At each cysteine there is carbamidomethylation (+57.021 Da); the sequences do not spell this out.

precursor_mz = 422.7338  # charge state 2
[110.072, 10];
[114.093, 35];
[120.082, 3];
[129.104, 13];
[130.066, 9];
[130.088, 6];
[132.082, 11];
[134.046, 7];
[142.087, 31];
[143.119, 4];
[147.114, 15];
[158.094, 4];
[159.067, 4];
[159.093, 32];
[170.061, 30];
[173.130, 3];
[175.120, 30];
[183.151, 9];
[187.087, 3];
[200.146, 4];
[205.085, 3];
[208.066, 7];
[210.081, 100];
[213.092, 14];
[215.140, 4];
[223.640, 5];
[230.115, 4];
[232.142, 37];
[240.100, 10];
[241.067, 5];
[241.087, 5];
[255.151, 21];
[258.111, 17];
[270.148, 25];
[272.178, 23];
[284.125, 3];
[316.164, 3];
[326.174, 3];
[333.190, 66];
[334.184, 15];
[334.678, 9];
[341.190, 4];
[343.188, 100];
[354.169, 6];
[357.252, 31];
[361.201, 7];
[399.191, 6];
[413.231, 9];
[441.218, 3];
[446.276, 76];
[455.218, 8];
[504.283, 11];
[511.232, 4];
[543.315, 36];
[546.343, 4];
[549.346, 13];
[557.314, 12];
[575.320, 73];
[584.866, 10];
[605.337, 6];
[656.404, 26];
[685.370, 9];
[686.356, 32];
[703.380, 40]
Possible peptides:
1. [+42.0106]-VQELTGR (prob. 0.99)
Elemental formula: C35H61N11O13
Precursor error: +9.5 ppm
Explained intensity: 53%
Species: Homo sapiens
Precursor neutral mass: 843.453 Da
Residues whose order the peaks leave open: none
Assignments: 114.093 a1+, 142.087 b1+, 158.094 y1-NH3+, 175.120 y1+, 215.140 int LT, 223.640 y4++, 230.115 int QE-CO, 232.142 y2+, 240.100 int QE-H2O, 258.111 int QE, 270.148 b2+, 316.164 y3-NH3+, 333.190 y3+, 343.188 y6-H2O++, 399.191 b3+, 446.276 y4+, 557.314 y5-H2O+, 575.320 y5+, 685.370 y6-H2O+, 686.356 y6-NH3+, 703.380 y6+

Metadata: The sample derives from Homo sapiens. Peptides were generated by digestion with trypsin. The spectra were recorded with HCD fragmentation.